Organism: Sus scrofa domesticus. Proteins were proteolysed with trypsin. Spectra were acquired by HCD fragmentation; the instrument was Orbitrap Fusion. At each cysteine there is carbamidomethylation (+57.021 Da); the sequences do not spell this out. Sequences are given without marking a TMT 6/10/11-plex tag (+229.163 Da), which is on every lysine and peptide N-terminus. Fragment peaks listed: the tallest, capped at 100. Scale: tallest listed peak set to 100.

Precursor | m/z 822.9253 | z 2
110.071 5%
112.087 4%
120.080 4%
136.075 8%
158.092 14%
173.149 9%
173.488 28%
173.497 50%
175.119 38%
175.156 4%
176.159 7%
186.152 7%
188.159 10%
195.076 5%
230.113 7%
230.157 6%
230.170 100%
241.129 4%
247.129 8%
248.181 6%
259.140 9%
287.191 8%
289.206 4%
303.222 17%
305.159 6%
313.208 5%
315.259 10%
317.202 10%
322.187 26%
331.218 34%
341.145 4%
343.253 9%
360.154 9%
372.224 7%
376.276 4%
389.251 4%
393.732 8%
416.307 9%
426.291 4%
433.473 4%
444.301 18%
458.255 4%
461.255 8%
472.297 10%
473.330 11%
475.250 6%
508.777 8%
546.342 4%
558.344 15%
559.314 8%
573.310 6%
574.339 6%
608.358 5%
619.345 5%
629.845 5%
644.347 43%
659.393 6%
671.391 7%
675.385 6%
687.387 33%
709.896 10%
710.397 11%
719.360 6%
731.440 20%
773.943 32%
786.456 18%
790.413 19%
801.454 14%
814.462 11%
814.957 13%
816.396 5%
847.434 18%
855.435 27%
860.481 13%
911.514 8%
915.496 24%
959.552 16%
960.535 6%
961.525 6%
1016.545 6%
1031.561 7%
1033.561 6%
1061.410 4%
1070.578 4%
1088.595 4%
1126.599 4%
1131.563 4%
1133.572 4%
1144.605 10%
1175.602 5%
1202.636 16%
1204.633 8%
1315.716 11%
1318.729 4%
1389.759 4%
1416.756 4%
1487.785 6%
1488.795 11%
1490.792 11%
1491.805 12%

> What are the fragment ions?
y1 = 175.119; y2 = 322.187; y7 = 855.435; b1 = 317.202; b3 = 461.255; b4 = 574.339; b5 = 675.385; b6 = 790.413; b7 = 847.434; b9 = 1031.561; y1-NH3 = 158.092; y2-NH3 = 305.159; a1 = 289.206; a4 = 546.342; immonium R-NH3 = 112.087; immonium F = 120.080; immonium Y = 136.075; intact tag = 230.170

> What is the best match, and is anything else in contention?
SSGLTDGIAYEFR
Estimated confidence: 99%
Probable second peptide in the scan: TINEVETQILTR, 2+, precursor 823.47. Ions: y3 = 389.251; b2 = 444.301; b3 = 558.344; b4 = 687.387; y6 = 731.440; b5 = 786.456; y7 = 860.481; b6 = 915.496; y8 = 959.552; b7 = 1016.545; y9 = 1088.595; b8 = 1144.605; y10 = 1202.636; y11 = 1315.716